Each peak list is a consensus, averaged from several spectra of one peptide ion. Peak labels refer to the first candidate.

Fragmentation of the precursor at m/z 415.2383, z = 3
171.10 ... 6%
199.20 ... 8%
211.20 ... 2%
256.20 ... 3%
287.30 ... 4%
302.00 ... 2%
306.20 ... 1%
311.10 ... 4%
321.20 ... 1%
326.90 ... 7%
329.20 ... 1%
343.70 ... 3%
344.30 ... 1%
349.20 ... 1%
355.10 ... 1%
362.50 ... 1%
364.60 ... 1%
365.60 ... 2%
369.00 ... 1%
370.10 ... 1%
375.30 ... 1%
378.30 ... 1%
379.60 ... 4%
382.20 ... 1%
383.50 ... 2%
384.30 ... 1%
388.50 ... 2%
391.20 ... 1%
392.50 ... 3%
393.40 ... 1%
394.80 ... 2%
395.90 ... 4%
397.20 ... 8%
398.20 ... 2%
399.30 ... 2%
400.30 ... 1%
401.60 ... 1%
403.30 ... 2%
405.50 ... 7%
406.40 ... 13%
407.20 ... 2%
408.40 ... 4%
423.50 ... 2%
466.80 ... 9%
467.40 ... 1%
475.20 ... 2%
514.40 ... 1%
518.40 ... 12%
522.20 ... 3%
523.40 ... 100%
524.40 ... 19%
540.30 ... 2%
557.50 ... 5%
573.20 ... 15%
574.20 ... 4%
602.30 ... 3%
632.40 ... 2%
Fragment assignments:
602.30: y5
466.80: y9²⁺
523.40: y10²⁺
573.20: y11²⁺
199.20: b2
171.10: a2
Candidate peptides:
1) VVISGGETRPTK (firm, 99%)
PTMs: none; Formula: C53H94N16O18; Cleavages seen: 4 of 11; From protein: Chromatin-remodeling ATPase INO80 (ino80, O14148); Protein positions: 1575-1586; Species: Schizosaccharomyces pombe; Residues whose order the peaks leave open: S4-E7, T8-K12

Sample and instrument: The sample originates from Schizosaccharomyces pombe. The spectra were recorded with CID fragmentation. Fragment tolerance: 0.5 m/z.